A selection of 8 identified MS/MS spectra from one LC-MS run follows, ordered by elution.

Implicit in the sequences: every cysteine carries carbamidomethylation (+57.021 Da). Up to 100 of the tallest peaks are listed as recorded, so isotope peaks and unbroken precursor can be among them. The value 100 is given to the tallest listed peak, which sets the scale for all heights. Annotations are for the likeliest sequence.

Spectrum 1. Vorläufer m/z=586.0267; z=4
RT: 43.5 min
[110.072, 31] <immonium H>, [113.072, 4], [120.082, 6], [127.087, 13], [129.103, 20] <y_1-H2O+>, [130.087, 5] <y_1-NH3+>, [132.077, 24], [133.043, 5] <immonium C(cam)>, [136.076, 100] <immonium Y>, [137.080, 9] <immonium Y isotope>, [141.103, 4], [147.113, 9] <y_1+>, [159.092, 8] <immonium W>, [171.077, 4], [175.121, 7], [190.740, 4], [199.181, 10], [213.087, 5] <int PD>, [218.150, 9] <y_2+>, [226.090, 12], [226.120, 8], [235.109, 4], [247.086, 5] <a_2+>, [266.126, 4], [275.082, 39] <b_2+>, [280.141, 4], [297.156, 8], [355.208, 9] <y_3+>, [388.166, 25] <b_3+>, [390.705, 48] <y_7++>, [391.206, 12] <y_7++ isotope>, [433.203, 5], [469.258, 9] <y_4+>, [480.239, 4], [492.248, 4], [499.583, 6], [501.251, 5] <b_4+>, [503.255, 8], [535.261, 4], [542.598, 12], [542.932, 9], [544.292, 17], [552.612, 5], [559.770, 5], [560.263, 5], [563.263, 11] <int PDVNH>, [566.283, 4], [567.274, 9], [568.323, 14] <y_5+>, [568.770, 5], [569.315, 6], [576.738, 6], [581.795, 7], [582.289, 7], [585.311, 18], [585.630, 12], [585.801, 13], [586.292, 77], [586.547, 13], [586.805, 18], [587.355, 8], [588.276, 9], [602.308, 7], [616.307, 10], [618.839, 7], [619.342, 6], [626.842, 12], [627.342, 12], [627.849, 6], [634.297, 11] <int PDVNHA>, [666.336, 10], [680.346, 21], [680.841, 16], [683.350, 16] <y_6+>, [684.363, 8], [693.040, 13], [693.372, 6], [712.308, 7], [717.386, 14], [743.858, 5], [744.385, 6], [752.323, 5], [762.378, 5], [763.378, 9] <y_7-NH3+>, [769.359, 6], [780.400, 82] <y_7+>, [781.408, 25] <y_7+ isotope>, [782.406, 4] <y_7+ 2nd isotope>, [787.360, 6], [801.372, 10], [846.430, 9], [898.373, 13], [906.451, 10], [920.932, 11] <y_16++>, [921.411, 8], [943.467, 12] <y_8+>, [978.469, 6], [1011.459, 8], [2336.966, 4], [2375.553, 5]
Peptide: NCIIWGNHSSTQYPDVNHAK, probability 0.99
Explained intensity: 45%; Cleavages seen: 11 of 19

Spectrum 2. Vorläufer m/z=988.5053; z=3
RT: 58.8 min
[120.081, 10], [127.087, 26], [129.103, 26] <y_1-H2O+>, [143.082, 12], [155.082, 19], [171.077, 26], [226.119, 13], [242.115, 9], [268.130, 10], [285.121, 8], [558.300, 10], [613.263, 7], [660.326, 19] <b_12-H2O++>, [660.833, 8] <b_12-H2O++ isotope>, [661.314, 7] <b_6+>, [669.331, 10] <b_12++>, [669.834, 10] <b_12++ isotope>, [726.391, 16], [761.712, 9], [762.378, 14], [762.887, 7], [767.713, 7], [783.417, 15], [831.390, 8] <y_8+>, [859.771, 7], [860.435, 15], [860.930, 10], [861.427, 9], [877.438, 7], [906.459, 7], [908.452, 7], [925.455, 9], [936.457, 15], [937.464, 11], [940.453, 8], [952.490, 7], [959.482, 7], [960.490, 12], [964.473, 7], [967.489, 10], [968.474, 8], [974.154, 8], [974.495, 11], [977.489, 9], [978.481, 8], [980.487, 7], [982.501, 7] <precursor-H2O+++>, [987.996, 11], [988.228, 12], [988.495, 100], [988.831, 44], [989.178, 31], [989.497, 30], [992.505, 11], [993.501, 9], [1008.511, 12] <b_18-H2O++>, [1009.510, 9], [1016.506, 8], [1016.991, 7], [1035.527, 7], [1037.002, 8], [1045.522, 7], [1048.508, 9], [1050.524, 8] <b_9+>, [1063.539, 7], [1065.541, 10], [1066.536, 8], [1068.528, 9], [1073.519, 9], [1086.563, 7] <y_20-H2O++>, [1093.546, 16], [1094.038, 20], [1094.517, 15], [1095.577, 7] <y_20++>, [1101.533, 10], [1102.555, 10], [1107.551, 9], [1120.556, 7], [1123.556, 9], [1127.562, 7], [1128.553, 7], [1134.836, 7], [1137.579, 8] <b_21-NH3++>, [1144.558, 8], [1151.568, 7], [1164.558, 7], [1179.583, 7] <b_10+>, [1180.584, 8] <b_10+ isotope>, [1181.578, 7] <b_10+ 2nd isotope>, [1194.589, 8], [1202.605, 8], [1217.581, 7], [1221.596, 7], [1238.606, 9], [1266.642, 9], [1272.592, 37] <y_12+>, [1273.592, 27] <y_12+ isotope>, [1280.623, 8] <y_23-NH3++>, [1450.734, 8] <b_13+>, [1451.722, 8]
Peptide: ALSDHHIYLEGTLLKPNMVTGGHACTK, probability 0.90
Explained intensity: 20%; Cleavages seen: 8 of 26; Organism: Pogona vitticeps

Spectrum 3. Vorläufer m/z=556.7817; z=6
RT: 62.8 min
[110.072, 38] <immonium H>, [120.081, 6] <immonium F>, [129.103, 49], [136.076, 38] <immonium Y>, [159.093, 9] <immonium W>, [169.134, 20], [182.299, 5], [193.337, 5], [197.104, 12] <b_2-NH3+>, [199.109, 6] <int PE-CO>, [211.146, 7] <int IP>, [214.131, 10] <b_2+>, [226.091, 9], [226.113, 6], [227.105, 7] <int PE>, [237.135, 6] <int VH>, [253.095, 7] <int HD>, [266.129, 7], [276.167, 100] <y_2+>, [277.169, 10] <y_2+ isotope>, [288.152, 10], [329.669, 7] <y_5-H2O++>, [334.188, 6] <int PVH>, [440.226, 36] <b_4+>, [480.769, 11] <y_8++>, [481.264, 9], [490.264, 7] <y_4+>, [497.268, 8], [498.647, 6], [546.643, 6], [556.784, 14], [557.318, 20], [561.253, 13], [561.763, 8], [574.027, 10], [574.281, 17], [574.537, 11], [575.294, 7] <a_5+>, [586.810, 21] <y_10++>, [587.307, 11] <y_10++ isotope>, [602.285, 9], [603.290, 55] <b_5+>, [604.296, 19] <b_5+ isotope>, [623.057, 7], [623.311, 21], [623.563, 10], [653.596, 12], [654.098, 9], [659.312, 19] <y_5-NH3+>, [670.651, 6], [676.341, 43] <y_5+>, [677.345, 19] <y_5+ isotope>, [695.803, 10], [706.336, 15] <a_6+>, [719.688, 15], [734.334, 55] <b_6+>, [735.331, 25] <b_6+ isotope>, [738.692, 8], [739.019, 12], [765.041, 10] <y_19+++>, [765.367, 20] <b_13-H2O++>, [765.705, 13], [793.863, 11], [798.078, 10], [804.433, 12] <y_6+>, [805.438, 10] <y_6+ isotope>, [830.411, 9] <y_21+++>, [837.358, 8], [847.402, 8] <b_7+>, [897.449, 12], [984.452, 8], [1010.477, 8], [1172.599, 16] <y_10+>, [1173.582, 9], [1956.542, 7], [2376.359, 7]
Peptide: GRPEYMIPVHFYGHVQHDPDGVKWVDTR, probability 0.90
Explained intensity: 61%; Cleavages seen: 12 of 27; Organism: Pogona vitticeps

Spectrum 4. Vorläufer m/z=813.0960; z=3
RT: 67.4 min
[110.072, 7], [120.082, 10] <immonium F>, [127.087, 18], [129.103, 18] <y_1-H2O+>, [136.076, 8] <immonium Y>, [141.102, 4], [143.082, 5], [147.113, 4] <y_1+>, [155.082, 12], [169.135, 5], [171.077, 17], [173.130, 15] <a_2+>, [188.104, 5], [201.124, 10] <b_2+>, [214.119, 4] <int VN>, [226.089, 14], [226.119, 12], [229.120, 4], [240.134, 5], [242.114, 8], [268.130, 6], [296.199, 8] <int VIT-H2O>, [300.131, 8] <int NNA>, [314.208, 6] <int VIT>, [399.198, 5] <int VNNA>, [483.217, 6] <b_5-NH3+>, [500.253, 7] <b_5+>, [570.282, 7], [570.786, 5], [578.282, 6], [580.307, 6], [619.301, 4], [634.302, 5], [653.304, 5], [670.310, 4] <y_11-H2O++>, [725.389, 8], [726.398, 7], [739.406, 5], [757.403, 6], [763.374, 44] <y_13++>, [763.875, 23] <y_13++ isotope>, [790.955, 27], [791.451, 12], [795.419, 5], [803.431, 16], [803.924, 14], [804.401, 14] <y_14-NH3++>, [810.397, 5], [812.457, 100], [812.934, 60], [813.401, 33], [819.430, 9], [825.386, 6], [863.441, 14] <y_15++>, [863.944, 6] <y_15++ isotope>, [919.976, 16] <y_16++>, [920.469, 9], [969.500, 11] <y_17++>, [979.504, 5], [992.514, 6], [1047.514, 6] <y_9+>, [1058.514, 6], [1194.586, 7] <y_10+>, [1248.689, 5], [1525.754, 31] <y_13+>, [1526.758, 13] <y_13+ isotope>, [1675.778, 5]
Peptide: TVNNAVITVPAYFNDSQRQATK, probability 0.90
Explained intensity: 37%; Cleavages seen: 8 of 21; Organism: Pogona vitticeps

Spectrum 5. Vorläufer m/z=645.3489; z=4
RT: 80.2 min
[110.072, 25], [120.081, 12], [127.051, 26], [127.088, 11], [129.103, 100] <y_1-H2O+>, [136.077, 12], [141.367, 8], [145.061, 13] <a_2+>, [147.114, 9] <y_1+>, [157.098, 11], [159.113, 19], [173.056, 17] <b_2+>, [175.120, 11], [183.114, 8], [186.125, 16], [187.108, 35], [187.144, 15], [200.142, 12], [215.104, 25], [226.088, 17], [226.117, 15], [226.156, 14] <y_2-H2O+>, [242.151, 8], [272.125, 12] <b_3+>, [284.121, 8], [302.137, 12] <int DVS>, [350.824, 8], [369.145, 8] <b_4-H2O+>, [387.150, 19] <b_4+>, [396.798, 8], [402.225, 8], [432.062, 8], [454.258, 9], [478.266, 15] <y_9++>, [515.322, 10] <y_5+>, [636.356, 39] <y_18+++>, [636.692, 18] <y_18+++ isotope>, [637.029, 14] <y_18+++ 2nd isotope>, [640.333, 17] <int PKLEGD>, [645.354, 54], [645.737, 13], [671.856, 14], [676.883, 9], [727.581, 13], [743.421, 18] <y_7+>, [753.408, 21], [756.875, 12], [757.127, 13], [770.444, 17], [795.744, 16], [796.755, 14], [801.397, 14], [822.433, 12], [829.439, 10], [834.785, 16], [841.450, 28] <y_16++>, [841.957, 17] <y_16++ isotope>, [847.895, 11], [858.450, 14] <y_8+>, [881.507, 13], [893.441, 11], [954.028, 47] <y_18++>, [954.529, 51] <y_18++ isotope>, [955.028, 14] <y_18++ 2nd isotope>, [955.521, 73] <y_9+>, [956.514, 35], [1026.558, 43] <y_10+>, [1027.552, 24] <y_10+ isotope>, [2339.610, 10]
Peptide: GDVDVSVPKLEGDLKAPDLDITGPK, probability 0.90
Explained intensity: 50%; Cleavages seen: 11 of 24; Organism: Pogona vitticeps

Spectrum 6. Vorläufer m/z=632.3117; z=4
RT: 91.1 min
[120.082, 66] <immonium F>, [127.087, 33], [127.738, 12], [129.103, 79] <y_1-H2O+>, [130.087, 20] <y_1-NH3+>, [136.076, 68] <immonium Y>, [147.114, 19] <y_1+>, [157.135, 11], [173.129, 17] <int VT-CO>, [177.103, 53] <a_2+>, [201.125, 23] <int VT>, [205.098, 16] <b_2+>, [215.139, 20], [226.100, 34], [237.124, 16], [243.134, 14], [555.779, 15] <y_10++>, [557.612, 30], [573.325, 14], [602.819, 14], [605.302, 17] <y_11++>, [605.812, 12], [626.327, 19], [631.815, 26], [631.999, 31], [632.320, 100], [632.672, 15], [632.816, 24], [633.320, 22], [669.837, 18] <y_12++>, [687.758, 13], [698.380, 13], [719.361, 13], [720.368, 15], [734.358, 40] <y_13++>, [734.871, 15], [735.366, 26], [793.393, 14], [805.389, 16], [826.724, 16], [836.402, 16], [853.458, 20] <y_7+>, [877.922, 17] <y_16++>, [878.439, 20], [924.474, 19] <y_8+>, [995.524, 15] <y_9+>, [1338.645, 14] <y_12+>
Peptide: GFGFVTYSTVEEVDAAMNARPHK, probability 0.90
Explained intensity: 46%; Cleavages seen: 10 of 22

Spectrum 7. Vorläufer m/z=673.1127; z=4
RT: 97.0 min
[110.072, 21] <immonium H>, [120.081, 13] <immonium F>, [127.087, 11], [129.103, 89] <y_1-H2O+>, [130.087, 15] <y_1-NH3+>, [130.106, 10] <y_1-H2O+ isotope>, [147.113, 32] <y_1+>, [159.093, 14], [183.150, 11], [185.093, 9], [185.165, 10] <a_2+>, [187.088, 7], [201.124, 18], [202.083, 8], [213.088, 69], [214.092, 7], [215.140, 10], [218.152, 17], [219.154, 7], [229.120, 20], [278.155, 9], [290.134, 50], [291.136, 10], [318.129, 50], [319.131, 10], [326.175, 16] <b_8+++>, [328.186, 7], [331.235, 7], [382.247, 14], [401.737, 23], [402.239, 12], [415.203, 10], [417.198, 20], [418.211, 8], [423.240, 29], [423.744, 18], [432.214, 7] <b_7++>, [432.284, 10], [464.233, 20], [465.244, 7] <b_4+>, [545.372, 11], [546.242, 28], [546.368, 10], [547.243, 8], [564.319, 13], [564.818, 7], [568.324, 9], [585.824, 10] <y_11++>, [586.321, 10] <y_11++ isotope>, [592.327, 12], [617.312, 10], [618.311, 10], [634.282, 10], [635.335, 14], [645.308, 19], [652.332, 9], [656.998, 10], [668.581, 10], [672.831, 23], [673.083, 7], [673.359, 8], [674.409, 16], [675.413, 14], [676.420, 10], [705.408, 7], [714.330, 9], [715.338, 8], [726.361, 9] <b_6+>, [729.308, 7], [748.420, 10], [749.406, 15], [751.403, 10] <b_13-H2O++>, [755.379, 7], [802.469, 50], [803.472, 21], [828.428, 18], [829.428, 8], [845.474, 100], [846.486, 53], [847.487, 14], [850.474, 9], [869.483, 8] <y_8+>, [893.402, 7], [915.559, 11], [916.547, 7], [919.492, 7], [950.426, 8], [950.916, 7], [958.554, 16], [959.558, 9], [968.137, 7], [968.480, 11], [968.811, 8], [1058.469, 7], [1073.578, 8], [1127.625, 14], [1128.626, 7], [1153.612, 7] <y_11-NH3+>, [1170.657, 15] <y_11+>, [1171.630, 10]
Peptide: VIHDNFHIIEGLMTTVHAITATQK, probability 0.90
Explained intensity: 19%; Cleavages seen: 7 of 23; Organism: Pogona vitticeps

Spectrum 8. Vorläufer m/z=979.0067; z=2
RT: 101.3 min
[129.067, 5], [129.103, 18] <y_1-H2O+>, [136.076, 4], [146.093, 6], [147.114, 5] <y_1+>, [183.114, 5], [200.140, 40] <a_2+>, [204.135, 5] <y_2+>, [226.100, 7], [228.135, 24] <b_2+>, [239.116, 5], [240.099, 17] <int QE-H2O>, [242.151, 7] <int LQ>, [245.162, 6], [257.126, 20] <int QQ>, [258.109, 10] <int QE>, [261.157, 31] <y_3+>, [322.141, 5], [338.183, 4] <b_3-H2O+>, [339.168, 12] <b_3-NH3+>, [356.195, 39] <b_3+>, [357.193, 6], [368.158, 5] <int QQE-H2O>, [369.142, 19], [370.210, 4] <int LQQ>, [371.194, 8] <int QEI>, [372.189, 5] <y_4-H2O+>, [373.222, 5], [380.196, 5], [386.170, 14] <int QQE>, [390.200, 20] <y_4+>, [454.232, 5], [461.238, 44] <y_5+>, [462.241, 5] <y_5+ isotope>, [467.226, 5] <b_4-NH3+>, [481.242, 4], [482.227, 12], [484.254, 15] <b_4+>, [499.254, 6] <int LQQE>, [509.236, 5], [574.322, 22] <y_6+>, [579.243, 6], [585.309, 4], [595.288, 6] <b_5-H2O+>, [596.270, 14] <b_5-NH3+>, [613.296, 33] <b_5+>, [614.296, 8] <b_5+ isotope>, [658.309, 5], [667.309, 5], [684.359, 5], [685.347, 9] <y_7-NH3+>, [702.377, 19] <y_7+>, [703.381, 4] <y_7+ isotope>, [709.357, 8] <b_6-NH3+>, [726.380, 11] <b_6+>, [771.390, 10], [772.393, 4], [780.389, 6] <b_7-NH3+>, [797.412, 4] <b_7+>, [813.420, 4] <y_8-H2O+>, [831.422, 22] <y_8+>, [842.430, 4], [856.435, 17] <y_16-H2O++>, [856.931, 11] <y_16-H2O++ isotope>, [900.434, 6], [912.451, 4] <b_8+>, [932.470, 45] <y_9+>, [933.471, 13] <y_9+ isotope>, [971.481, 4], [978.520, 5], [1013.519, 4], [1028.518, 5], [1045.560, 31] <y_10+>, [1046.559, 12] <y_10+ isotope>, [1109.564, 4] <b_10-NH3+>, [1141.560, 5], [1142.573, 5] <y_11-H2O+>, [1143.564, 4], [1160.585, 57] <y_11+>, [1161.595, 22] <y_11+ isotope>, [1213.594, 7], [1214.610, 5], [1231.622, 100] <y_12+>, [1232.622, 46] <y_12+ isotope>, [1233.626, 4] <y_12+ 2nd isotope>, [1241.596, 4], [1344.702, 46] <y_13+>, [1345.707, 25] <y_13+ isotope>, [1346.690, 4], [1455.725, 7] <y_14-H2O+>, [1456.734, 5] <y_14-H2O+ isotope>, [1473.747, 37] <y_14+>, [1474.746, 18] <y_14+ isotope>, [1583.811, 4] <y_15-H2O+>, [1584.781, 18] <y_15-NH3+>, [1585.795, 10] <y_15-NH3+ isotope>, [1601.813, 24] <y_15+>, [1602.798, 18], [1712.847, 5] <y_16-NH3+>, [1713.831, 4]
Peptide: NLQQEIADLTEQIAEGGK, probability 0.99
Explained intensity: 83%; Cleavages seen: 16 of 17

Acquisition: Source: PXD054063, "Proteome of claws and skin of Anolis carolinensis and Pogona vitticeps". Organisms in this study: Anolis carolinensis and Pogona vitticeps. Tissue lysed in urea/thiourea/CHAPSO/DTT at 70 °C, homogenized, reduced, alkylated, SP3 bead cleanup, trypsin/LysC digestion, SPE; nano-LC Ultimate 3000 with Orbitrap Exploris 480 and FAIMS. Sample conditions: material: back skin. The enzyme used for digestion was trypsin. Measured on Orbitrap Exploris 480 (HCD).